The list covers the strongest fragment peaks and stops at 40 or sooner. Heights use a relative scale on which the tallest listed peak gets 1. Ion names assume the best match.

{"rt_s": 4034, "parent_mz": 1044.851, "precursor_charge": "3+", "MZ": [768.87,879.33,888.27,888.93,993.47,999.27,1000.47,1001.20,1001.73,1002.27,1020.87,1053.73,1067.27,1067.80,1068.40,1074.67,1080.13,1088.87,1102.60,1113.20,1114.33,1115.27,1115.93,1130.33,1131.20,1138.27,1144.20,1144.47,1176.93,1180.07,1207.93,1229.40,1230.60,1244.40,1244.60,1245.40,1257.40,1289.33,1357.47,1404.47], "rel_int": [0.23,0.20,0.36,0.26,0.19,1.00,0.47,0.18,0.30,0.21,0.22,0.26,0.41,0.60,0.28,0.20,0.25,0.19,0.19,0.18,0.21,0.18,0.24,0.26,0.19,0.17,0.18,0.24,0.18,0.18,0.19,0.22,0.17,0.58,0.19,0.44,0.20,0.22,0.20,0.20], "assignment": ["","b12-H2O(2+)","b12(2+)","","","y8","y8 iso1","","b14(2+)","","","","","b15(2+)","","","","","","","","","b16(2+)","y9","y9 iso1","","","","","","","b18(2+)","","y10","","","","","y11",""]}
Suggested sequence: FNK(tmtpro)DQQSAFYEILNMPNLNEEQR 90%
Elemental formula: C131[13C]7H211N35[15N]2O44S | Calculated monoisotopic mass: 3131.5307 Da | Neutral mass: 3131.531 Da | Order not shown by the fragments: F1-I12, N17-L18, N19-R23

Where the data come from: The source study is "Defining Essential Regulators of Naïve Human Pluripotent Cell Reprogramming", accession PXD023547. This sample is of Homo sapiens origin. The sample: material: pluripotent stem cell chromatin; extract: anti-PCGF3+5 chromatin immunoprecipitation (RIME). Protease: trypsin. Peptides were fragmented with CID and the spectra were recorded on Orbitrap Fusion Lumos. Fragment tolerance: 0.5 m/z.